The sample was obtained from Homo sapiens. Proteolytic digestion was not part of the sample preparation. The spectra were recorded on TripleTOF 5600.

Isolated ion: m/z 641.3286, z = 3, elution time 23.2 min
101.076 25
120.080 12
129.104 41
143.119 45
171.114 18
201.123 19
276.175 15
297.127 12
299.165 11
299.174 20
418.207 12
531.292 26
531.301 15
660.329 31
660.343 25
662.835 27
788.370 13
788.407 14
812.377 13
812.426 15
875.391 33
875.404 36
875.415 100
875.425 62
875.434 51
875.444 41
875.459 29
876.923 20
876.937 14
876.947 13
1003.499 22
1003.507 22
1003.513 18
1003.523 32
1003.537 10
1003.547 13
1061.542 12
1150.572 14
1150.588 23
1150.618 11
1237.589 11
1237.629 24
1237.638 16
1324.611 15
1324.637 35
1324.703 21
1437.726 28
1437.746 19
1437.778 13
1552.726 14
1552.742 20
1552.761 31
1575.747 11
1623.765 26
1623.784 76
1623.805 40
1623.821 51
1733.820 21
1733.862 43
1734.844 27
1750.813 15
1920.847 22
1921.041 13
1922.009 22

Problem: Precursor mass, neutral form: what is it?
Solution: 1920.964 Da, obtained as 3 × (m/z − 1.00728).

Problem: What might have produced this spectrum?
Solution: GLQADLSSFKSQELNER
Posterior probability: 0.99

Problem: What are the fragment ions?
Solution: 418.21 (y3 +NER), 531.29 (y4 +L), 660.33 (y5 +E), 788.41 (y6 +Q), 875.43 (y7 +S), 1003.51 (y8 +K), 1150.59 (y9 +F), 1237.63 (y10 +S), 1324.64 (y11 +S), 662.84 (y11++), 1437.73 (y12 +L), 1552.76 (y13 +D), 1623.81 (y14 +A), 812.43 (y14++), 171.11 (b2 +GL), 299.17 (b3 +Q), 1733.86 (y15-H2O), 1734.84 (y15-NH3), 143.12 (a2), 120.08 (imm(F))

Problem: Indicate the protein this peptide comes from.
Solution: Low affinity immunoglobulin epsilon Fc receptor (FCER2, P06734), residues 115 to 131.

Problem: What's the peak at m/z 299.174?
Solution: What appears at m/z 299.174 is b3, namely the first 3 residues (GLQ), charge 1+.

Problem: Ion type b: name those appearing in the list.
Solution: b2 and b3.